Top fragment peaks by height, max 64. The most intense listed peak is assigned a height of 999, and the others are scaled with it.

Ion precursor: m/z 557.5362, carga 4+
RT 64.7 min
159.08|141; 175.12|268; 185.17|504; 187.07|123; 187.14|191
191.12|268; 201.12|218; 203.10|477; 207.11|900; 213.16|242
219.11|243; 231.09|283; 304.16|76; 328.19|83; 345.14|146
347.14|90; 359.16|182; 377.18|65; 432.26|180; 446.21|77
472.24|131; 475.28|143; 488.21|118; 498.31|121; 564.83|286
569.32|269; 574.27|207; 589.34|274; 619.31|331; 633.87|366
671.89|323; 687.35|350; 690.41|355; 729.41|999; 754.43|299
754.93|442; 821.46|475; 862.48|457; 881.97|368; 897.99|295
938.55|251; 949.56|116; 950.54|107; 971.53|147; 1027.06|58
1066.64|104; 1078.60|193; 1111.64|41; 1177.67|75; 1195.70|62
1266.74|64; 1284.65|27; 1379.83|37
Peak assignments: y7 at 821.46, y8 at 949.56, y8++ at 475.28, y9 at 1078.60, y10 at 1177.67, y10++ at 589.34, y15++ at 881.97, a2 at 207.11, int(DLV) at 328.19
Likeliest peptide: AYTEEDLDLVEKGFSNLRK 90%
Modifications: none
Molecular formula: C98H155N25O34
Share of listed intensity explained: 21%
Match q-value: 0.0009
Source protein: C-1-tetrahydrofolate synthase, cytoplasmic (Mthfd1, Q922D8)
Taxon: Mus musculus

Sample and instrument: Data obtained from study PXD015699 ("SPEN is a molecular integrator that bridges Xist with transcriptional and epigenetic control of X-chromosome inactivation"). The biological material was derived from Mus musculus. Experimental condition: material: nuclear extract; extract: GFP-trap immunoprecipitate. Enzyme: trypsin. Data were collected with HCD fragmentation on Q Exactive HF-X.